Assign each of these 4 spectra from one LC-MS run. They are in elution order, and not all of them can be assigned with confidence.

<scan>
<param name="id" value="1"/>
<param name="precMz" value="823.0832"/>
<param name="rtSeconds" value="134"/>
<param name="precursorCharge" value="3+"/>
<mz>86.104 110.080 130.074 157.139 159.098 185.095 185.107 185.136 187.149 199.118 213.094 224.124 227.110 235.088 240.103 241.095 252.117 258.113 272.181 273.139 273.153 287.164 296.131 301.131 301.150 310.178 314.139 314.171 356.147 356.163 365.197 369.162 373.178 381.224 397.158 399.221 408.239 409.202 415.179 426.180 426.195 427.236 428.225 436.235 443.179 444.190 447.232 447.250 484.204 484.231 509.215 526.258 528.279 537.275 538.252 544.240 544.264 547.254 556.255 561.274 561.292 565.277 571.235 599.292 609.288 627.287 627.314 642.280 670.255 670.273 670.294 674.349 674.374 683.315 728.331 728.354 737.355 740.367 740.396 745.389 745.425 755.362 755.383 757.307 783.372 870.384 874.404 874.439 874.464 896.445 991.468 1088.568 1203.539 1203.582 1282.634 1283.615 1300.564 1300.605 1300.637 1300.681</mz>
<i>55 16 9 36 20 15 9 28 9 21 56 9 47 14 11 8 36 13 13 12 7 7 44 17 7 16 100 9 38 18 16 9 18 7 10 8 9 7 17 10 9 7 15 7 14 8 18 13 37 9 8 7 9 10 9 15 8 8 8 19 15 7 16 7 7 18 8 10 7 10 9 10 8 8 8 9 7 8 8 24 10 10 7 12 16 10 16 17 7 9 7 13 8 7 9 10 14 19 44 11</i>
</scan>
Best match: ELSPEAQWLLPDTIEAINHYK
Confidence in the match: moderate
Lower-ranked matches: none close
Ions assigned: 224.12 = y3++, 310.18 = y2, 409.20 = b4-H2O, 447.23 = y3, 538.25 = b5-H2O, 544.24 = y4-NH3, 556.26 = b5, 561.27 = y4, 609.29 = b6-H2O, 627.29 = b6, 674.37 = y5, 728.35 = y6-NH3, 737.36 = b7-H2O, 745.39 = y6, 755.36 = b7, 755.38 = y13-NH3++, 874.44 = y7, 1088.57 = y9, 1203.58 = y10, 1282.63 = y11-H2O, 1283.62 = y11-NH3, 1300.64 = y11

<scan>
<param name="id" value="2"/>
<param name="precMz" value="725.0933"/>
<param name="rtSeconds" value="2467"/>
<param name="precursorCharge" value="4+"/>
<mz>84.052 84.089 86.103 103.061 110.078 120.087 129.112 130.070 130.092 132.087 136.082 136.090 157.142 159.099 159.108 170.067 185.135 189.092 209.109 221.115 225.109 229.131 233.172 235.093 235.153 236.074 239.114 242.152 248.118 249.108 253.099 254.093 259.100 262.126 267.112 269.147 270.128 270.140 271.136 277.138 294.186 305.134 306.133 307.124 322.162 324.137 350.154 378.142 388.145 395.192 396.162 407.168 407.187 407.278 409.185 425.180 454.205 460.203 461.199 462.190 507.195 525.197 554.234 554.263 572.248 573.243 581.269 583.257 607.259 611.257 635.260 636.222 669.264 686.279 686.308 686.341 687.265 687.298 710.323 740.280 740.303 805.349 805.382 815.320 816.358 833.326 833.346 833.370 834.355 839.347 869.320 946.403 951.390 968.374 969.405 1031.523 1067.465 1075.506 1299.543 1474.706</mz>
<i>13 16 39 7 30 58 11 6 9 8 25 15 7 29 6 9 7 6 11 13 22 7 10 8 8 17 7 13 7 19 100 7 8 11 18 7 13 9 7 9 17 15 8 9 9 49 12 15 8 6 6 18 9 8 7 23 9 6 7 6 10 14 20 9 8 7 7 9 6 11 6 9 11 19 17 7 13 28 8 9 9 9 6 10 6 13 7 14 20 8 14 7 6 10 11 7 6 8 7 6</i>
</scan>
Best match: DHATFNFLQWYVSEQHEEEVLFK with an M+1 precursor
Confidence in the match: weak
Lower-ranked matches: DHATFNFLQWYVSEQ(deam)HEEEVLFK - very weak; DHATFN(deam)FLQWYVSEQHEEEVLFK - very weak
Ions assigned under the best match: 294.19 = y2, 407.17 = b4-H2O, 425.18 = b4, 554.23 = b5-H2O, 572.25 = b5, 669.26 = b6-NH3, 686.28 = b6, 805.38 = b13++, 833.35 = b7, 834.36 = b7 isotope

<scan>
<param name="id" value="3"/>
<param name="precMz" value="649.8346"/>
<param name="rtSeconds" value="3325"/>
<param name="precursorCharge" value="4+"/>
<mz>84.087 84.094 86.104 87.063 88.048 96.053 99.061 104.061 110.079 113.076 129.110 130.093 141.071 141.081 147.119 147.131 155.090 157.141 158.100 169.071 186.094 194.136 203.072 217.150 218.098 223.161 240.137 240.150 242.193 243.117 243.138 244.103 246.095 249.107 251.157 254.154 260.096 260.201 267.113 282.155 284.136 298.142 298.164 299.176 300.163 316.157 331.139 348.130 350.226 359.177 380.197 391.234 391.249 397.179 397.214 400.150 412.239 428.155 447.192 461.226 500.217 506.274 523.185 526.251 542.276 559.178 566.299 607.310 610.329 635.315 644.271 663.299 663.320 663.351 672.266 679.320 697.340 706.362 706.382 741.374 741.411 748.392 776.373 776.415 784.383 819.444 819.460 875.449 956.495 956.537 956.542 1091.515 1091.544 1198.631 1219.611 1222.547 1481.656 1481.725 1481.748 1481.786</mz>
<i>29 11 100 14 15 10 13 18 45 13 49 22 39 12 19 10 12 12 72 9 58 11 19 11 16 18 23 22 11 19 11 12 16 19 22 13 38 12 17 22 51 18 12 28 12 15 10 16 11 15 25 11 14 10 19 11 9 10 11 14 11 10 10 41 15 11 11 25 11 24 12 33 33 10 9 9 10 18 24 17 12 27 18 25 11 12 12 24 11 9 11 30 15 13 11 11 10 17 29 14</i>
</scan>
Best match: NALSDGANMLKPGELEHLVTDMLK
Confidence in the match: weak
Lower-ranked matches: none close
Ions assigned: 260.20 = y2, 299.18 = b3, 391.23 = y3, 506.27 = y4, 607.31 = y5, 635.32 = b13++, 706.38 = y6, 741.37 = y13++, 819.46 = y7, 956.54 = y8, 1198.63 = y10, 1481.75 = y13

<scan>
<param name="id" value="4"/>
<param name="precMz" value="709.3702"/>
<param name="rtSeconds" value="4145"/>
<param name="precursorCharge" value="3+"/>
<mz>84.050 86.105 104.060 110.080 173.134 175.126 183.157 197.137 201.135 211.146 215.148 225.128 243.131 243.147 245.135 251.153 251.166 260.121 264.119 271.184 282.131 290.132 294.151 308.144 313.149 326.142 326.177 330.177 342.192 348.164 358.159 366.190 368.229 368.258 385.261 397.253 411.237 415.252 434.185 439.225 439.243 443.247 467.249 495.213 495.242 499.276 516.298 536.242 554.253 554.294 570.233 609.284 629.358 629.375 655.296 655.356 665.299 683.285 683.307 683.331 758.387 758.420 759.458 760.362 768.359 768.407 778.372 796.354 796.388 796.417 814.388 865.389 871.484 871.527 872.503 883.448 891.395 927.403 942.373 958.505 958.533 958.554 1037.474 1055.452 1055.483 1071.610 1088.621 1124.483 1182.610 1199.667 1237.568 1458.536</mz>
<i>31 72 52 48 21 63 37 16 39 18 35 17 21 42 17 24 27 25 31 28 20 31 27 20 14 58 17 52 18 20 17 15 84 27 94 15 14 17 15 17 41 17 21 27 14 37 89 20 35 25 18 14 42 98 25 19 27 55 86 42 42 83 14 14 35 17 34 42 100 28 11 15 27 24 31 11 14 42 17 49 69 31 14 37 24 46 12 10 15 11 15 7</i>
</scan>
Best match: no peptide assigned

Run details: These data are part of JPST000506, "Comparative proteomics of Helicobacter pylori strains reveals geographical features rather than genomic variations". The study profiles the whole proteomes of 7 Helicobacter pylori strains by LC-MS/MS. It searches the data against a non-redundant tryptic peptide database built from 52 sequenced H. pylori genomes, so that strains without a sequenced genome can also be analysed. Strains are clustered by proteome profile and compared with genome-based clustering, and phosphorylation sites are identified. Experimental condition: organism: Helicobacter pylori. Protein digestion was performed with trypsin.